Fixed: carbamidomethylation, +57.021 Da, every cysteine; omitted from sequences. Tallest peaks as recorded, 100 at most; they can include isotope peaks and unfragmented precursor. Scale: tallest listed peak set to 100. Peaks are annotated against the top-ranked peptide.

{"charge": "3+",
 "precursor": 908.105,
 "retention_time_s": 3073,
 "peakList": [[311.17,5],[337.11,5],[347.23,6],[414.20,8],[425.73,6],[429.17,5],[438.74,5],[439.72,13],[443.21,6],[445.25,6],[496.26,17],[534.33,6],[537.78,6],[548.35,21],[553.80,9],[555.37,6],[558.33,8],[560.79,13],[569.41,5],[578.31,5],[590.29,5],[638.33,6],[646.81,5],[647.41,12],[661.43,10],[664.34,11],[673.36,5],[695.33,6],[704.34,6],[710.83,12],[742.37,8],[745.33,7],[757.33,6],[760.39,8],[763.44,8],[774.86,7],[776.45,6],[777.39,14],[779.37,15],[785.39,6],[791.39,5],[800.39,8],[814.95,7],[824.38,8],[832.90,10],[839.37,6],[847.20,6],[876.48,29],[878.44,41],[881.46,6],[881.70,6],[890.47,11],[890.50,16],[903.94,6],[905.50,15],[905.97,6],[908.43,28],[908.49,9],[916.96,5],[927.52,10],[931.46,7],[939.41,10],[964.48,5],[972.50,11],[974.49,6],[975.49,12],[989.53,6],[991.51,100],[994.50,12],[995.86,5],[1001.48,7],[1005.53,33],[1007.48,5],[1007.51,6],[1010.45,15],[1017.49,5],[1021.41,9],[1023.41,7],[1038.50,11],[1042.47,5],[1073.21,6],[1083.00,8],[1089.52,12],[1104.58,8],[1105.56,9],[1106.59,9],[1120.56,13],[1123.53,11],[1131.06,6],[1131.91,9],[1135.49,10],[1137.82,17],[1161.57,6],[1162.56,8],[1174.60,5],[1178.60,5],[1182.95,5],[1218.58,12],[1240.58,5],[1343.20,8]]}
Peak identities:
347.23 y3 +ISK
824.38 y7
939.41 y8 +D
1010.45 y9 +A
1123.53 y10 +L
1083.00 y20^2
445.25 b4
558.33 b5 +I
673.36 b6 +D
760.39 b7 +S
931.46 b9 +GN
Candidate: IMSLIDSGNVEPTELLADM[+15.9949]DSQISK
Est. probability: 90%
Mods: oxidation on M19 | Calculated mass: 2721.3089 Da | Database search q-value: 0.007 | Neutral mass: 2721.293 Da

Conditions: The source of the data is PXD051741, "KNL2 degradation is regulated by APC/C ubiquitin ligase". The analysed material came from Arabidopsis thaliana. Protein cleavage by trypsin. What were the spectra measured on? maXis.